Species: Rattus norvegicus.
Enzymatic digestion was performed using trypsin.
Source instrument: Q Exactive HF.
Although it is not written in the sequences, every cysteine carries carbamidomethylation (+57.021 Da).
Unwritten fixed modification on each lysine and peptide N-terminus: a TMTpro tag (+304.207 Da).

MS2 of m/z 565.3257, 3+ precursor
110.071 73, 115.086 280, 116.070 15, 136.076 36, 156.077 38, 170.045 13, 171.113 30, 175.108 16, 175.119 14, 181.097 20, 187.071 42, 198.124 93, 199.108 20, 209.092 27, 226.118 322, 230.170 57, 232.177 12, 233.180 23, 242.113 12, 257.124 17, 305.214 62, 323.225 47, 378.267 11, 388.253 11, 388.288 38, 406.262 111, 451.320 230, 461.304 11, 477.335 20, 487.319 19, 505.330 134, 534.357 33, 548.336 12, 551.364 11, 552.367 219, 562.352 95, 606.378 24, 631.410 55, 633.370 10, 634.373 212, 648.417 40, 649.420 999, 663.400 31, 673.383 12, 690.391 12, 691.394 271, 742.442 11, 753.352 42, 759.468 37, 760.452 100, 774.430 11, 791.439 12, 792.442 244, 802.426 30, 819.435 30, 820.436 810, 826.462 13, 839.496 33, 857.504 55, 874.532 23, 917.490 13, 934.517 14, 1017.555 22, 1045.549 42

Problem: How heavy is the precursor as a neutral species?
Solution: Subtract 1.00728 from the m/z and multiply the result by 3: 1692.955 Da.

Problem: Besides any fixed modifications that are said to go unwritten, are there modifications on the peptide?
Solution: None to report.

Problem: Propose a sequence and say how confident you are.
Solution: TVEGEPQPTK 0.99

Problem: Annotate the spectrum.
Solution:
y3 649.420
b5 820.436
internal PQ 226.118
b4 691.394
a5 792.442
y1 451.320
y2 552.367
b3 634.373
b2 505.330
b1 406.262
y4-NH3 760.452
internal PQ-CO 198.124
tag ion 305.214
y3-H2O 631.410
y5-NH3 857.504
b7 1045.549
internal EG 187.071
y4-H2O 759.468
y2-H2O 534.357
a4 663.400
b5-H2O 802.426
internal PT-CO 171.113
a3 606.378
y5 874.532
a7 1017.555
internal PT 199.108
a2 477.335
internal PT-H2O 181.097
b2-H2O 487.319
b6 917.490
b4-H2O 673.383
a1 378.267

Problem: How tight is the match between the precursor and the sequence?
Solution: Error in ppm: +0.5 (calculated m/z 565.3254).